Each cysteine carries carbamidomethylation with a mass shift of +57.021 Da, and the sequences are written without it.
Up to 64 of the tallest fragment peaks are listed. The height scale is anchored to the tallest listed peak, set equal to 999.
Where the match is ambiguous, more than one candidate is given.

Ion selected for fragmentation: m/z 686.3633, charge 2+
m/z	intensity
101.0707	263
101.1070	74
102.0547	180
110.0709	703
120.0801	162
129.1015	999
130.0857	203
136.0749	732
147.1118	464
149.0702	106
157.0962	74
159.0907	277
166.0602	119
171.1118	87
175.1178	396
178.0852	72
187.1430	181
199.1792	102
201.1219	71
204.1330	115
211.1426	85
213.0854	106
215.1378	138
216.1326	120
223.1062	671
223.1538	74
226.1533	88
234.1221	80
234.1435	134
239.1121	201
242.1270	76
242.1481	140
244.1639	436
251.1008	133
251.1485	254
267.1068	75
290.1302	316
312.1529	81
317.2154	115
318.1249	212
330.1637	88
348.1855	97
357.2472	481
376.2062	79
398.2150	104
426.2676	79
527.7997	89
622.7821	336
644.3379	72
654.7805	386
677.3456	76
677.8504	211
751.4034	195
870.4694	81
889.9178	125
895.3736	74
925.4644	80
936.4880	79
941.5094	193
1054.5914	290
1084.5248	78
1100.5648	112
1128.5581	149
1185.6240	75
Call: WMIAGRPSQTPK (confidence 99%)
Molecular formula: C61H98N18O16S | Calculated mass: 1370.7129 Da | Precursor mass error: -0.6 ppm | Matched intensity: 38% | Protein match: acetyl-CoA carboxylase (ACACA, A0A671UZ66) | Organism: Sparus aurata | Neutral mass: 1370.712 Da | Order taken from the database: G5-T10
Marked peaks:
immonium Q 101.07
immonium K 101.11
y_1-H2O 129.10
y_1-NH3 130.09
y_1 147.11
immonium W 159.09
y_2-H2O 226.15
internal IAG 242.15
y_2 244.16
a_2 290.13
b_2 318.12
internal GRPS 398.22
y_10++ 527.80
prec-NH3++ 677.85
y_8 870.47
y_9 941.51
y_10 1054.59
a_10 1100.56
b_10 1128.56
y_11 1185.62

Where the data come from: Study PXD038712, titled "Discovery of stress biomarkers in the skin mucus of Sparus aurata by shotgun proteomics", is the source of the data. The biological source of the sample is Sparus aurata. Experimental condition: material: skin mucus; treatment: hypoxia. Enzyme used for proteolysis: trypsin. Acquired on Q Exactive.